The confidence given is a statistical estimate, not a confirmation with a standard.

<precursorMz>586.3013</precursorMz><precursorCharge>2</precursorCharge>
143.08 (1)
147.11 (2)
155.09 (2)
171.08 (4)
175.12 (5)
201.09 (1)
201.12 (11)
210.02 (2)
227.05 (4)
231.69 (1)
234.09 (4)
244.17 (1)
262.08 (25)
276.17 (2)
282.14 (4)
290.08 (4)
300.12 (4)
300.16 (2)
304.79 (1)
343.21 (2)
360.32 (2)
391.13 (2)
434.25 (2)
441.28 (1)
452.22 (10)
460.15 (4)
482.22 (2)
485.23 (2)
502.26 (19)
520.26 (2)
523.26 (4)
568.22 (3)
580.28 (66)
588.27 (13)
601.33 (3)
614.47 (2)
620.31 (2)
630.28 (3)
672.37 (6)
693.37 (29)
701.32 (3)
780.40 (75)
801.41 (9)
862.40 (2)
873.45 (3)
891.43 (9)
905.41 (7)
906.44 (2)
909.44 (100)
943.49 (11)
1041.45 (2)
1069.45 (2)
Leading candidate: EVAAEAVPETR
Confidence: very strong
PTMs: none; Chemical formula: C49H82N14O19; Calculated monoisotopic mass: 1170.5881 Da; Mass error: -0.0 ppm; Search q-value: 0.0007; Source protein: KN motif and ankyrin repeat domain-containing protein 3 (KANK3, Q6NY19); Residues the ladder does not order: E1-V2, P8-E9
What each peak is:
y4 502.26
a2 201.12
y9 943.49
y7 801.41
y6 672.37
y1 175.12
b3-H2O 282.14
y5 601.33
b3 300.16
y2 276.17
y4-NH3 485.23
b5-H2O 482.22

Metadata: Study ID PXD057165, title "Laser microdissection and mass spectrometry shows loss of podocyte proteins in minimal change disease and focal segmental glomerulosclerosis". The sample is from Homo sapiens. FFPE kidney sections on PEN slides, deparaffinized; glomeruli laser-microdissected; proteins extracted by heating at 98°C in Tris/zwittergent, reduced with TCEP, alkylated with iodoacetamide, digested with trypsin/LysC; label-free LC-MS/MS on Q Exactive. The sample: material: kidney glomeruli (laser-microdissected, FFPE biopsy); clinical group: primary focal segmental glomerulosclerosis. Proteins were digested with trypsin. Instrument = Q Exactive.